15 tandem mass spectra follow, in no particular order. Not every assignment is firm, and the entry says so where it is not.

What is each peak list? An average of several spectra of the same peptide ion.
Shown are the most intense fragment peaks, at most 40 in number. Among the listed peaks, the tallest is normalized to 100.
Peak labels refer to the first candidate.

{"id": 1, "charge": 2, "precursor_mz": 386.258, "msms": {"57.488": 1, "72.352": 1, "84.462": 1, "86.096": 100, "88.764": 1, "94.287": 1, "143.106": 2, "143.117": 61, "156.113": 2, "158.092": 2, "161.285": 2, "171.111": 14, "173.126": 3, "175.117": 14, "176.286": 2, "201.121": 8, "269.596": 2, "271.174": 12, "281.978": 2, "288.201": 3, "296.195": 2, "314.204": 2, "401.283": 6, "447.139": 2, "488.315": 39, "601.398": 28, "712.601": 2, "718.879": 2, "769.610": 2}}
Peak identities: 175.117 is y1 | 288.201 is y2 | 401.283 is y3 | 488.315 is y4 | 601.398 is y5 | 171.111 is b2 | 158.092 is y1-NH3 | 271.174 is y2-NH3 | 143.117 is a2 | 173.126 is internal LS-CO | 201.121 is internal LS | 296.195 is internal LLS-H2O | 314.204 is internal LLS | 86.096 is imm(L/I)
Matches:
1) GLLSILR (50%)
2) AVLSLLR (40%)
Another sequence also explains some of the peaks.

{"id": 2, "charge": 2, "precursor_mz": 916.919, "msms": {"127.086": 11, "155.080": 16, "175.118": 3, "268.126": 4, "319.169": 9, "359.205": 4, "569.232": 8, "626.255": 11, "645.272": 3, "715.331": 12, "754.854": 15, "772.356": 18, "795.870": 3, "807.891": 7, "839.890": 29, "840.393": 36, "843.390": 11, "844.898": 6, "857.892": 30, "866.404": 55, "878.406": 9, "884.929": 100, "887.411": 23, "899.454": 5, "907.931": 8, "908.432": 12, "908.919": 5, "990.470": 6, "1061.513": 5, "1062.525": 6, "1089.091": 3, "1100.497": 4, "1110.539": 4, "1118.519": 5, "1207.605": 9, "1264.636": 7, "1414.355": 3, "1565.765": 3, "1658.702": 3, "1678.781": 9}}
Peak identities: 175.118 is y1 | 843.390 is y7 | 990.470 is b9 | 1658.702 is b15 | 884.929 is precursor-CH4SO^2 | 907.931 is precursor-H2O^2 | 908.432 is precursor-NH3^2 | 908.919 is precursor-NH3^2 iso1
Matches:
1) KLAESWGAM[+15.9949]FM[+15.9949]ESSAR (60%)
2) another sequence or form (40%)

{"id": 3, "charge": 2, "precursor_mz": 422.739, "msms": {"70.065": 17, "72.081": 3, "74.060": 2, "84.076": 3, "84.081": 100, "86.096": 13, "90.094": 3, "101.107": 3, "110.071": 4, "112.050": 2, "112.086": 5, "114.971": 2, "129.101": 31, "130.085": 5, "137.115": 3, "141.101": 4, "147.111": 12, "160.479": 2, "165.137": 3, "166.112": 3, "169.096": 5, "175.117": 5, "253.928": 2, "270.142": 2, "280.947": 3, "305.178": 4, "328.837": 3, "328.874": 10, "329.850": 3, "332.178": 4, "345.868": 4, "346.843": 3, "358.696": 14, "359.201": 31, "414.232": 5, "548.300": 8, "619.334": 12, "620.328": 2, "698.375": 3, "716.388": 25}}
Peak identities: 147.111 is y1 | 548.300 is y4 | 619.334 is y5 | 716.388 is y6 | 358.696 is y6^2 | 698.375 is b6 | 129.101 is y1-H2O | 130.085 is y1-NH3 | 101.107 is a1 | 414.232 is precursor-NH3^2 | 70.065 is imm(P) | 84.081 is imm(K-NH3) | 86.096 is imm(L/I) | 620.328 is y5 iso1
Matches:
1) KPAQC[+57.0215]LK (99%)
Modifications: carbamidomethylation on C5

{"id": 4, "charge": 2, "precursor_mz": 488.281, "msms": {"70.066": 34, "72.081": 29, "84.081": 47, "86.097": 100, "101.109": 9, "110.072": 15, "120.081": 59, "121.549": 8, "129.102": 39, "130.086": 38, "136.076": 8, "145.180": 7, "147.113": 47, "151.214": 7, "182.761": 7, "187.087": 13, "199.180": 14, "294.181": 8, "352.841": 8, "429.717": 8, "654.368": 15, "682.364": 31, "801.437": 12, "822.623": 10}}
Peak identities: 147.113 is y1 | 129.102 is y1-H2O | 130.086 is y1-NH3 | 84.081 is imm(K-NH3) | 86.097 is imm(L/I) | 101.109 is imm(K) | 110.072 is imm(H) | 120.081 is imm(F)
Matches:
1) RHFLKM[+15.9949]K (60%)
2) another sequence or form (40%)

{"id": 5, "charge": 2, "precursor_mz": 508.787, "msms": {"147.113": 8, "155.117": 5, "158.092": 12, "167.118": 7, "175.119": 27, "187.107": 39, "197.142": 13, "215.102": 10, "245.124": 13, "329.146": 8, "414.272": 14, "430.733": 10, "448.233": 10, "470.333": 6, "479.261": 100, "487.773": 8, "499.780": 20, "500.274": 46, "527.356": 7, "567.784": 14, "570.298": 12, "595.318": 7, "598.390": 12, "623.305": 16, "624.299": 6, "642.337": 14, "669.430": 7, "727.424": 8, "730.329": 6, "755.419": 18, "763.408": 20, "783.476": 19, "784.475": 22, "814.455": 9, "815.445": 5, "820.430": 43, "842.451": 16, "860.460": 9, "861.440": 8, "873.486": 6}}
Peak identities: 175.119 is y1 | 448.233 is y3 | 860.460 is y7 | 430.733 is y7^2 | 842.451 is b7 | 158.092 is y1-NH3 | 814.455 is a7 | 499.780 is precursor-H2O^2 | 500.274 is precursor-NH3^2 | 815.445 is a7 iso1
Matches:
1) RLIDAC[+57.0215]LR (90%)
Modifications: carbamidomethylation on C6

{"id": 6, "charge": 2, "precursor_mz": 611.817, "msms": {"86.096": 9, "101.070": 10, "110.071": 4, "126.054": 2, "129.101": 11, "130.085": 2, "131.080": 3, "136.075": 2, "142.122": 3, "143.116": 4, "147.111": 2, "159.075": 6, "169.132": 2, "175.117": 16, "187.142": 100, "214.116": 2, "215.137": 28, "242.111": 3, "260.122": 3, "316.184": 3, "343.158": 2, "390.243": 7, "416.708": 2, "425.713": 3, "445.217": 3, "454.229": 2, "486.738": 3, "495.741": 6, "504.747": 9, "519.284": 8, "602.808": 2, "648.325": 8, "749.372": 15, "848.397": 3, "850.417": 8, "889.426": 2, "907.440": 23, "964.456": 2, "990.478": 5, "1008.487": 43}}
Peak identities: 175.117 is y1 | 390.243 is y3 | 519.284 is y4 | 648.325 is y5 | 749.372 is y6 | 850.417 is y7 | 425.713 is y7^2 | 907.440 is y8 | 454.229 is y8^2 | 1008.487 is y9 | 504.747 is y9^2 | 215.137 is b2 | 316.184 is b3 | 416.708 is y7-H2O^2 | 889.426 is y8-H2O | 445.217 is y8-H2O^2 | 990.478 is y9-H2O | 495.741 is y9-H2O^2 | 187.142 is a2 | 602.808 is precursor-H2O^2 | 131.080 is internal TG-CO | 159.075 is internal TG | 242.111 is internal TGT-H2O | 260.122 is internal TGT | 86.096 is imm(L/I)
Matches:
1) TLTGTTEESKR (99%)
Modifications: none

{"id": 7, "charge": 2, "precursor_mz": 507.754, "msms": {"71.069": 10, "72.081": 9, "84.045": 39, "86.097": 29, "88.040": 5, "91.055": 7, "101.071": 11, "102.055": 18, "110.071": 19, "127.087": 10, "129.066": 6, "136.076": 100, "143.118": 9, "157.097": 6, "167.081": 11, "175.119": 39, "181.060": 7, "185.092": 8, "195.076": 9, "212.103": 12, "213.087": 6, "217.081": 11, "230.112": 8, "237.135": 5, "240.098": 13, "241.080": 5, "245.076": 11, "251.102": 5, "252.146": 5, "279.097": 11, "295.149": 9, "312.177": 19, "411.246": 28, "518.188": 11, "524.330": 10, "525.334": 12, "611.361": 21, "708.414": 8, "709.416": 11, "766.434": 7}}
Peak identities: 175.119 is y1 | 312.177 is y2 | 411.246 is y3 | 524.330 is y4 | 611.361 is y5 | 241.080 is b2 | 295.149 is y2-NH3 | 84.045 is a1 | 213.087 is a2 | 237.135 is internal VH | 251.102 is internal YS | 72.081 is imm(V) | 86.097 is imm(L/I) | 102.055 is imm(E) | 110.071 is imm(H) | 136.076 is imm(Y)
Matches:
1) E[-18.0106]EYSIVHR (99%)
Modifications: cyclisation to pyroglutamate on E1

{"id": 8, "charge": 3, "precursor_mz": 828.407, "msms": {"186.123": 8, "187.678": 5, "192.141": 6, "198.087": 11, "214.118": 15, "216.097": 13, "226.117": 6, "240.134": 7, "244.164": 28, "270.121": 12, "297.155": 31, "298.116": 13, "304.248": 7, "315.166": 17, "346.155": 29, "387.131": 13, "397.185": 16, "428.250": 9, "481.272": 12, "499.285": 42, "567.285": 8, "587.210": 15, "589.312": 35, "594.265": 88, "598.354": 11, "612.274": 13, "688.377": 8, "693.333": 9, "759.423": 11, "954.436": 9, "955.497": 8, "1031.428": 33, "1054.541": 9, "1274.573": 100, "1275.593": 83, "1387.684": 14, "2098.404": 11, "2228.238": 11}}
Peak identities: 244.164 is y2 | 589.312 is y5 | 688.377 is y6 | 759.423 is y7 | 1274.573 is y11 | 298.116 is b2 | 397.185 is b3 | 612.274 is b5 | 594.265 is b5-H2O | 693.333 is b6-H2O | 270.121 is a2 | 186.123 is internal GK | 198.087 is internal NT-H2O | 214.118 is internal VN | 216.097 is internal NT | 297.155 is internal VNT-H2O | 315.166 is internal VNT | 346.155 is internal C[+57.0215]GK | 387.131 is internal PEC[+57.0215] | 428.250 is internal GEKL | 587.210 is internal PEC[+57.0215]EA | 1275.593 is y11 iso1
Matches:
1) Q[-17.0265]WVNTVAGEKLPEC[+57.0215]EAVC[+57.0215]GKPK (90%)
Modifications: cyclisation to pyroglutamate on Q1, carbamidomethylation on C14 and carbamidomethylation on C18

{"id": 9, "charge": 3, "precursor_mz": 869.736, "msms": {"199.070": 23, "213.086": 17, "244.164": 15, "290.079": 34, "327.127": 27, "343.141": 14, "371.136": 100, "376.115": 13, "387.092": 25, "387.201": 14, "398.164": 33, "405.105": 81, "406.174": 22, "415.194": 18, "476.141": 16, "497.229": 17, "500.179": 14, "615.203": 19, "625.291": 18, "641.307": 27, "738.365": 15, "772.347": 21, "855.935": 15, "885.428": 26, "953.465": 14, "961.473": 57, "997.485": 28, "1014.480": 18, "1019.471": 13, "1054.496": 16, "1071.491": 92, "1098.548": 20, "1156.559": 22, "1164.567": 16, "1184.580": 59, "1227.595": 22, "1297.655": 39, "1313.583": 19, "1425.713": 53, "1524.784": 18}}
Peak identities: 641.307 is y5 | 772.347 is y6 | 885.428 is y7 | 1014.480 is y8 | 1071.491 is y9 | 1184.580 is y10 | 1297.655 is y11 | 1425.713 is y12 | 1524.784 is y13 | 961.473 is y17^2 | 1054.496 is y19^2 | 371.136 is b3 | 500.179 is b4 | 615.203 is b5 | 343.141 is a3 | 213.086 is internal PD | 290.079 is internal C[+57.0215]E | 327.127 is internal PDN | 387.092 is internal C[+57.0215]ED-H2O | 398.164 is internal APDN | 405.105 is internal C[+57.0215]ED | 476.141 is internal C[+57.0215]EDA | 497.229 is internal PDNAV | 625.291 is internal PDNAVQ
Matches:
1) Q[-17.0265]VC[+57.0215]EDAPDNAVQLLGELMNQSHR (99%)
Modifications: cyclisation to pyroglutamate on Q1 and carbamidomethylation on C3

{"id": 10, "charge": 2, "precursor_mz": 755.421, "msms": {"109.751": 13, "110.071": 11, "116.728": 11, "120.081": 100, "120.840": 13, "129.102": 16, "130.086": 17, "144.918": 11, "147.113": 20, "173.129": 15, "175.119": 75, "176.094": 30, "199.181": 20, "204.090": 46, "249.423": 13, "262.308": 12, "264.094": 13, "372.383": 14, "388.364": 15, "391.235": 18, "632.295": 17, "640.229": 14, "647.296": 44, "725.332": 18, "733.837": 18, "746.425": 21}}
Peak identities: 147.113 is y1 | 746.425 is y6 | 129.102 is y1-H2O | 130.086 is y1-NH3
Matches:
1) YM[+15.9949]KLIVVKQEDK (60%)
2) another sequence or form (40%)

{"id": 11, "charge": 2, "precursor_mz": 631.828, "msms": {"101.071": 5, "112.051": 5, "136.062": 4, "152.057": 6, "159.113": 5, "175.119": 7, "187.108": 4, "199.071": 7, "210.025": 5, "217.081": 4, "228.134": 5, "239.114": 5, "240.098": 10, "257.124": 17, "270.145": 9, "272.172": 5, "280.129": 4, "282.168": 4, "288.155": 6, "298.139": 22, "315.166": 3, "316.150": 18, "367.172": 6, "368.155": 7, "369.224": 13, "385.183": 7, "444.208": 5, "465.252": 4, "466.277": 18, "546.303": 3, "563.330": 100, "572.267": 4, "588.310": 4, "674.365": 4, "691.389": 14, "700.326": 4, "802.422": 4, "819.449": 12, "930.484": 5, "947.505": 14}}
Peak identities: 175.119 is y1 | 272.172 is y2 | 369.224 is y3 | 466.277 is y4 | 563.330 is y5 | 282.168 is y5^2 | 691.389 is y6 | 819.449 is y7 | 947.505 is y8 | 217.081 is b2 | 316.150 is b3 | 444.208 is b4 | 572.267 is b5 | 700.326 is b6 | 546.303 is y5-NH3 | 674.365 is y6-NH3 | 802.422 is y7-NH3 | 930.484 is y8-NH3 | 199.071 is b2-H2O | 298.139 is b3-H2O | 288.155 is a3 | 159.113 is internal SV-CO | 187.108 is internal SV | 228.134 is internal VQ | 257.124 is internal QQ | 315.166 is internal SVQ | 385.183 is internal QQQ | 101.071 is imm(Q)
Matches:
1) ESVQQQPPPPR (99%)
Modifications: none

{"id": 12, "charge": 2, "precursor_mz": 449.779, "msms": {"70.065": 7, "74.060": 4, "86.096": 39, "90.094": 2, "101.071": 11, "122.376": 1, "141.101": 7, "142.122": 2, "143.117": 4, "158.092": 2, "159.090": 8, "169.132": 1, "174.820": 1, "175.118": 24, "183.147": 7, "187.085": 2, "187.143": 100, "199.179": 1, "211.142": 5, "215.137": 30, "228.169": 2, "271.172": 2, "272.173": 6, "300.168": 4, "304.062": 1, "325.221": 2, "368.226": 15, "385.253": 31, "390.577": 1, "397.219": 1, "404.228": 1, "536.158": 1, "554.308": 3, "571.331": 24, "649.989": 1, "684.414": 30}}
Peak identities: 175.118 is y1 | 272.173 is y2 | 385.253 is y3 | 571.331 is y4 | 684.414 is y5 | 215.137 is b2 | 158.092 is y1-NH3 | 368.226 is y3-NH3 | 554.308 is y4-NH3 | 187.143 is a2 | 183.147 is internal LP-CO | 211.142 is internal LP | 300.168 is internal LW | 397.219 is internal WLP | 70.065 is imm(P) | 74.060 is imm(T) | 86.096 is imm(L/I) | 159.090 is imm(W)
Matches:
1) ITLWLPR (99%)
Modifications: none

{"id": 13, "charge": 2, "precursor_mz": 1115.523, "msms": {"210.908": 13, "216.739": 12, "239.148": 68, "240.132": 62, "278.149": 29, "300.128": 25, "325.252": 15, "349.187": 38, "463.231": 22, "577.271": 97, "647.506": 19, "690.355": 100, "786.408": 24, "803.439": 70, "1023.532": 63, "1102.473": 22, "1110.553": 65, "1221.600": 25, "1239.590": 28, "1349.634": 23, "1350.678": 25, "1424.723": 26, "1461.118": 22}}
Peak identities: 278.149 is y2 | 349.187 is y3 | 463.231 is y4 | 577.271 is y5 | 690.355 is y6 | 803.439 is y7 | 1110.553 is y10 | 786.408 is y7-NH3 | 1349.634 is y12-NH3 | 239.148 is b2-H2O | 240.132 is b2-NH3 | 1102.473 is b9-H2O | 300.128 is internal NNA
Matches:
1) QKENGC[+57.0215]FQQSGYLLNNAMK (90%)
Modifications: carbamidomethylation on C6

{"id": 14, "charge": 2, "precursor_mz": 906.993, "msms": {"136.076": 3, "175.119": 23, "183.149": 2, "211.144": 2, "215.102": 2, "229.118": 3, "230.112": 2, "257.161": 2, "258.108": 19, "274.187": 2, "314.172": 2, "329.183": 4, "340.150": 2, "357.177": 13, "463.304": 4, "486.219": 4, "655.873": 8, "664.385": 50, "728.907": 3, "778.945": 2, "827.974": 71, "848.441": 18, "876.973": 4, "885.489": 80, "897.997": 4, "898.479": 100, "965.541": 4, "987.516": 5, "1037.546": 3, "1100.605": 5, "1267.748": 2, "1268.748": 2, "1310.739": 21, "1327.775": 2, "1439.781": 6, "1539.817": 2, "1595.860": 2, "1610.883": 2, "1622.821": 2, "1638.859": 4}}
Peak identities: 175.119 is y1 | 987.516 is y7 | 1327.775 is y10 | 664.385 is y10^2 | 728.907 is y11^2 | 357.177 is b3 | 486.219 is b4 | 1267.748 is b10 | 1638.859 is b13 | 1310.739 is y10-NH3 | 655.873 is y10-NH3^2 | 1439.781 is y11-NH3 | 340.150 is b3-NH3 | 965.541 is b8-NH3 | 329.183 is a3 | 1610.883 is a13 | 897.997 is precursor-H2O^2 | 898.479 is precursor-NH3^2 | 1268.748 is b10 iso1
Matches:
1) REAERIAREREELR (90%)
Modifications: none

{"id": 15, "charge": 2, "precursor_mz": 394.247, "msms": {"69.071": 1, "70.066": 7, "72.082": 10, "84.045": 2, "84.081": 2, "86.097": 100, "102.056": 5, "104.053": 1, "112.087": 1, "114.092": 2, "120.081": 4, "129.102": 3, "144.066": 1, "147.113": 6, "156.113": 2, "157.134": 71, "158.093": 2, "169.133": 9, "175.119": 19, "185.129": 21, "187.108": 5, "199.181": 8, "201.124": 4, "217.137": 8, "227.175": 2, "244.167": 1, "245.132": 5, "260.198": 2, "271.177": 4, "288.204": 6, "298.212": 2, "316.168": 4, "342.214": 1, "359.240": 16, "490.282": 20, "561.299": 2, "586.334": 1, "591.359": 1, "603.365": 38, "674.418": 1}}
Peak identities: 175.119 is y1 | 288.204 is y2 | 359.240 is y3 | 490.282 is y4 | 603.365 is y5 | 185.129 is b2 | 298.212 is b3 | 158.093 is y1-NH3 | 271.177 is y2-NH3 | 342.214 is y3-NH3 | 586.334 is y5-NH3 | 157.134 is a2 | 217.137 is internal LM-CO | 245.132 is internal LM | 316.168 is internal ALM | 86.097 is imm(L/I) | 104.053 is imm(M) | 112.087 is imm(R-NH3)
Matches:
1) LALMALR (99%)
Modifications: none

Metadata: In terms of species, the sample is from Mus musculus. Spectra were acquired by HCD fragmentation.